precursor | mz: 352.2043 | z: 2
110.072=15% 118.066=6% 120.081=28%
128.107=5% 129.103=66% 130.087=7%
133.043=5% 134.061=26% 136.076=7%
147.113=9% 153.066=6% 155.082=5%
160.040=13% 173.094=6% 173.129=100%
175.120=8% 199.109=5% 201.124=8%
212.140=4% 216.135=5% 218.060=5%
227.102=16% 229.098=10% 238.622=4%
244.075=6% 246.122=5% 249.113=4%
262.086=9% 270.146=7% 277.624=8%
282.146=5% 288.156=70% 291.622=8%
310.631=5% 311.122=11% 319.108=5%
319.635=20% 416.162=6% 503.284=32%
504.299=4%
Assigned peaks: y1 +K 147.113, y5 503.284, b2 +IS 201.124, b3 +S 288.156, y1-H2O 129.103, y1-NH3 130.087, b3-H2O 270.146, a2 173.129, int TP 199.109
Proposed sequence: ISSTPAK
Reliability: outside chance
Observed mass: 702.394 Da

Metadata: The sample is from Homo sapiens. Digest: trypsin. Recorded with HCD fragmentation (instrument: Q Exactive).